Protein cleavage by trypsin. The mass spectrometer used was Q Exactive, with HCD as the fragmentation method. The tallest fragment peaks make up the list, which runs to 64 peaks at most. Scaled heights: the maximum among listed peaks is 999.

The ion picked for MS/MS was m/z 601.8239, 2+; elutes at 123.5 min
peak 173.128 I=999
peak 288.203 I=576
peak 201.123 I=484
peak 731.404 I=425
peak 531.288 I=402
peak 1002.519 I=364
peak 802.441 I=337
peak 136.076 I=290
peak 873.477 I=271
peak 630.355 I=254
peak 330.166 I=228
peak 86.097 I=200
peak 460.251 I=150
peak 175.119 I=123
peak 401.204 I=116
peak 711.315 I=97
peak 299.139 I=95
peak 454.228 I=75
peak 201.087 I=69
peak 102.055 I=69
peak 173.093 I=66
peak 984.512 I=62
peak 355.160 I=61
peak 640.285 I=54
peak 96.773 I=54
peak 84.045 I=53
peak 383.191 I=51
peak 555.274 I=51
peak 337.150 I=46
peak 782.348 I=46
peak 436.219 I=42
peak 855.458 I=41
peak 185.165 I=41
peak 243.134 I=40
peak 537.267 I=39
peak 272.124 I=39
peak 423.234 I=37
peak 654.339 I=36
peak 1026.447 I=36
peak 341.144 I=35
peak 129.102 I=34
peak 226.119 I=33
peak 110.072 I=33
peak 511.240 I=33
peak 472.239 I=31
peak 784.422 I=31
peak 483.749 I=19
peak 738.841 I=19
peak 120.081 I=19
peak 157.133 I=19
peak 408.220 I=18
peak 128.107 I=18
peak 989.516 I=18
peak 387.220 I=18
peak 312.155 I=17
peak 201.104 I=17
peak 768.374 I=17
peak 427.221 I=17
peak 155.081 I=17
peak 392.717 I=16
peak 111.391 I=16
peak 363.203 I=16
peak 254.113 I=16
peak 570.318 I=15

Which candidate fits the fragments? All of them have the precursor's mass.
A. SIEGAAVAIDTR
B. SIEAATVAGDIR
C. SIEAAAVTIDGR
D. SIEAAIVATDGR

SIEAATVAGDIR, labeled B.

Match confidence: high
Annotation: y1 (175.119), y2 (288.203), y4 (460.251), y5 (531.288), y6 (630.355), y7 (731.404), y8 (802.441), y9 (873.477), y10 (1002.519), b2 (201.123), b3 (330.166), b4 (401.204), b5 (472.239), y8-H2O++ (392.717), y10-H2O (984.512), b3-H2O (312.155), b4-H2O (383.191), b5-H2O (454.228), b6-H2O (555.274), b7-H2O (654.339), a2 (173.128), internal AT-H2O (155.081), internal AT (173.093), internal EA (201.087), internal IE (243.134), internal EAA-H2O (254.113), internal EAA (272.124), imm E-H2O (84.045), imm L/I (86.097), imm E (102.055)